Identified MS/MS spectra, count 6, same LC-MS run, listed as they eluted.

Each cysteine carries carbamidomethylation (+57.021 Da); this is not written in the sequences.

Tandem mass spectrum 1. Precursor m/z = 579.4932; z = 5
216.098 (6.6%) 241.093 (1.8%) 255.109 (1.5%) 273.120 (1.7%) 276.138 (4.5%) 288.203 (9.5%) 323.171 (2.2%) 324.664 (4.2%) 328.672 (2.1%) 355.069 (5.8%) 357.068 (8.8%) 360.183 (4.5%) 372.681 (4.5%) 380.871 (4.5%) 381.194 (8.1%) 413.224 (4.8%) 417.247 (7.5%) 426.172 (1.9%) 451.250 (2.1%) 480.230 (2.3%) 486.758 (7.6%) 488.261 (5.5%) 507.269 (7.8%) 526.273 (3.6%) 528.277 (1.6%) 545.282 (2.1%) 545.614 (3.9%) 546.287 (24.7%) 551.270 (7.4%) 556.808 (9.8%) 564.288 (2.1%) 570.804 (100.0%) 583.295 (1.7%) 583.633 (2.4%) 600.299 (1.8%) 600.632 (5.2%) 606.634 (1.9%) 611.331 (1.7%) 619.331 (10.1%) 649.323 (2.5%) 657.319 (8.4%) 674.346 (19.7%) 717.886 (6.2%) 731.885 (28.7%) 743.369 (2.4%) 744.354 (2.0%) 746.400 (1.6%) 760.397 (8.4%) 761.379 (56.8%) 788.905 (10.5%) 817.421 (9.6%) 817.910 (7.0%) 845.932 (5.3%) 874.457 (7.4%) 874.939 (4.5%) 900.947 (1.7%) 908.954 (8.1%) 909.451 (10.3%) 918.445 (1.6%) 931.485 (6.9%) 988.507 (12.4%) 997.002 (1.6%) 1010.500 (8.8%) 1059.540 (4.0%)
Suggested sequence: RHGEAPAPRPAPPQGGGGGSAGGLSQEELR (confidence 99%)
PTMs: none; Matched intensity: 87%; Species: Caulobacter vibrioides; Observed mass: 2892.430 Da
Peak identities: 288.203 [y2], 417.247 [y3], 546.287 [y4], 674.346 [y5], 761.379 [y6], 381.194 [y6(2+)], 874.457 [y7], 931.485 [y8], 988.507 [y9], 1059.540 [y10], 480.230 [b4], 551.270 [b5], 276.138 [b5(2+)], 324.664 [b6(2+)], 360.183 [b7(2+)], 486.758 [b9(2+)], 570.804 [b11(2+)], 380.871 [b11(3+)], 619.331 [b12(2+)], 413.224 [b12(3+)], 731.885 [b14(2+)], 488.261 [b14(3+)], 760.397 [b15(2+)], 507.269 [b15(3+)], 788.905 [b16(2+)], 526.273 [b16(3+)], 817.421 [b17(2+)], 545.282 [b17(3+)], 845.932 [b18(2+)], 564.288 [b18(3+)], 583.295 [b19(3+)], 1010.500 [b23(2+)], 528.277 [y4-18], 657.319 [y5-17], 328.672 [y5-18(2+)], 743.369 [y6-18], 744.354 [y6-17], 372.681 [y6-17(2+)], 908.954 [b20-18(2+)], 909.451 [b20-17(2+)], 216.098 [internal SQ], 273.120 [internal GGSA], 323.171 [internal PPQ], 545.614 [b17(3+) 13C], 583.633 [b19(3+) 13C]

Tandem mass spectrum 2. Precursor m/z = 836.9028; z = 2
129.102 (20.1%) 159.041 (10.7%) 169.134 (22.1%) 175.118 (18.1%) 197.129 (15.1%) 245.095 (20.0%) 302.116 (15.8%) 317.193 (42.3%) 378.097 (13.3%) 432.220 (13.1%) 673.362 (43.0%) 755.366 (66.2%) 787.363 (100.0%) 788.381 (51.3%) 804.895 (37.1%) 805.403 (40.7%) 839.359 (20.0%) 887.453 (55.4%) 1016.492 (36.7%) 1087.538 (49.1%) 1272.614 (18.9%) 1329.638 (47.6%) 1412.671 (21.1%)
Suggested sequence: VPM[+15.9949]GGQAEVDAAVDAAR (confidence 99%)
PTMs: oxidation on M3; Matched intensity: 82%; Species: Caulobacter vibrioides; Observed mass: 1671.791 Da
Peak identities: 175.118 [y1], 317.193 [y3], 432.220 [y4], 673.362 [y7], 788.381 [y8], 887.453 [y9], 1016.492 [y10], 1087.538 [y11], 1272.614 [y13], 1329.638 [y14], 787.363 [y16(2+)], 197.129 [b2], 1412.671 [y15-64], 755.366 [y16-64(2+)], 169.134 [a2], 245.095 [internal PM[+15.9949]], 302.116 [internal PM[+15.9949]G]

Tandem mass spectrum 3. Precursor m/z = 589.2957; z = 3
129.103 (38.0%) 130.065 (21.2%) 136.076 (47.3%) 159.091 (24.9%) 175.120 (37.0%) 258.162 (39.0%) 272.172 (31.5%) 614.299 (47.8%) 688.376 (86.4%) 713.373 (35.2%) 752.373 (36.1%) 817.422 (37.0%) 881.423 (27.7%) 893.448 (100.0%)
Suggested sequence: NKGAGWVTAEYGM[+15.9949]LPR (confidence 90%)
PTMs: oxidation on M13; Matched intensity: 67%; Species: Caulobacter vibrioides; Observed mass: 1764.865 Da
Peak identities: 175.120 [y1], 272.172 [y2], 752.373 [y6], 881.423 [y7], 614.299 [b6], 713.373 [b7], 688.376 [y6-64], 817.422 [y15-18(2+)], 136.076 [immonium Y], 159.091 [immonium W]

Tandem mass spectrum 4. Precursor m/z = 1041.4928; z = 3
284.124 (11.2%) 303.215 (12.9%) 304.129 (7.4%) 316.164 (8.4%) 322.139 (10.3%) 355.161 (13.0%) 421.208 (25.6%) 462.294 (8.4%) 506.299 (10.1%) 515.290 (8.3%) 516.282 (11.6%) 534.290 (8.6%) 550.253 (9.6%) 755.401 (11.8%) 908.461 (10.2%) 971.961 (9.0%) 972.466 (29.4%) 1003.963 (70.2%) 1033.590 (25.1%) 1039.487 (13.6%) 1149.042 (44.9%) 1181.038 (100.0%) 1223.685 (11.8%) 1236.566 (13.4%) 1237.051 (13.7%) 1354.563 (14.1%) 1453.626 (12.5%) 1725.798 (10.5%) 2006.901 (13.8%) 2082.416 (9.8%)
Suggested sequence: VLSSFVEPGEAPGQGTIVCDEEEIM[+15.9949]EKR (confidence 90%)
PTMs: oxidation on M25; Matched intensity: 76%; Species: Caulobacter vibrioides; Observed mass: 3121.457 Da
Peak identities: 303.215 [y2], 1354.563 [y10], 1453.626 [y11], 2006.901 [y17], 1003.963 [y17(2+)], 1039.487 [y18(2+)], 1181.038 [y21(2+)], 534.290 [b5], 515.290 [y4-64], 971.961 [y17-64(2+)], 1149.042 [y21-64(2+)], 1236.566 [y22-18(2+)], 1237.051 [y22-17(2+)], 516.282 [b5-18], 506.299 [a5], 284.124 [internal EPG], 304.129 [internal SSF-18], 322.139 [internal SSF], 355.161 [internal PGEA], 421.208 [internal SSFV]

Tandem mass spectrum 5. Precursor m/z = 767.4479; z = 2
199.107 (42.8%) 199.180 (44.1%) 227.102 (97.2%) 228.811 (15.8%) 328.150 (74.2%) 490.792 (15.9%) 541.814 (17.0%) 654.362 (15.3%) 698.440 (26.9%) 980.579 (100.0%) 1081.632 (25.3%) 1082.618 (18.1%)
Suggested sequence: LLPETPANPLDLLK (confidence 90%)
PTMs: none; Matched intensity: 90%; Species: Caulobacter vibrioides; Observed mass: 1532.881 Da
Peak identities: 698.440 [y6], 980.579 [y9], 490.792 [y9(2+)], 1081.632 [y10], 654.362 [y12(2+)], 199.180 [a2], 199.107 [internal TP], 227.102 [internal PE], 328.150 [internal PET]

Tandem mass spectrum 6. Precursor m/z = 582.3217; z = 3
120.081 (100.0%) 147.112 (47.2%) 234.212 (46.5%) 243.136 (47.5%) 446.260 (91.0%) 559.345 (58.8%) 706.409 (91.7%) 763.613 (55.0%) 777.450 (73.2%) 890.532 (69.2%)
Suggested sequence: LNGEQALELAFLVAEK (confidence 90%)
PTMs: none; Matched intensity: 78%; Species: Caulobacter vibrioides; Observed mass: 1743.943 Da
Peak identities: 147.112 [y1], 446.260 [y4], 559.345 [y5], 706.409 [y6], 777.450 [y7], 890.532 [y8], 120.081 [immonium F]

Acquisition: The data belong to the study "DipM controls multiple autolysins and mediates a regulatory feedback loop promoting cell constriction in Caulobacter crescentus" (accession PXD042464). Species of origin: Caulobacter vibrioides. Experimental condition: strain: NA1000 derivative; material: cells; extract: anti-FLAG co-immunoprecipitation after formaldehyde crosslinking. enzyme=trypsin. MS/MS on Q Exactive Plus, fragmentation by HCD.